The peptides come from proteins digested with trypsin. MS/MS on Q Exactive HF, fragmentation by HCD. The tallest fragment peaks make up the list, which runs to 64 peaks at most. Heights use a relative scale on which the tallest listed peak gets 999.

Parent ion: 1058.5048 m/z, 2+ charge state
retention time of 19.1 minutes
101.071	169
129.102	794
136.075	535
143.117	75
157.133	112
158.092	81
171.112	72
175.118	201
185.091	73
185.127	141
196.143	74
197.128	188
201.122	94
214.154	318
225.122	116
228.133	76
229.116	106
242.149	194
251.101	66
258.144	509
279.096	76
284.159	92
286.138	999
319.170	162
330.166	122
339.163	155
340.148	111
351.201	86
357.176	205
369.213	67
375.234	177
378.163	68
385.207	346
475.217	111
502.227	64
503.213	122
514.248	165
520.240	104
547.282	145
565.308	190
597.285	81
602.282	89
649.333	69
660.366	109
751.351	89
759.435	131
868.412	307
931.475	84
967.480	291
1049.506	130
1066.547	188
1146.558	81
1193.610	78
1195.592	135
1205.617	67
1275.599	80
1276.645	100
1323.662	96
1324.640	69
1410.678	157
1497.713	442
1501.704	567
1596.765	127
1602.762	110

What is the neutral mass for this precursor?
The neutral mass is 2114.995 Da, from (m/z − 1.00728) × 2.

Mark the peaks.
136.075 = immonium Y, 1497.713 = y_14, 214.154 = a_2, 868.412 = y_8, 967.480 = y_9, 357.176 = b_3, 175.118 = y_1, 242.149 = b_2, 565.308 = y_5, 1066.547 = y_10, 101.071 = a_1, 319.170 = y_3, 1410.678 = y_13, 339.163 = b_3-H2O, 1195.592 = y_11, 1049.506 = p-H2O++, 503.213 = b_4-NH3, 225.122 = b_2-NH3, 340.148 = b_3-NH3, 229.116 = internal ID, 520.240 = b_4, 201.122 = internal ID-CO, 602.282 = b_5-NH3, 158.092 = y_1-NH3, 279.096 = internal DY, 378.163 = internal DYV, 251.101 = internal DY-CO, 502.227 = b_4-H2O

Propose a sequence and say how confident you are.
{"QIDYVSSQEVVSTDFVGSR": 0.90}

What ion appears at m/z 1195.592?
It is y_11 at m/z 1195.592: the last 11 residues (EVVSTDFVGSR), charge 1+.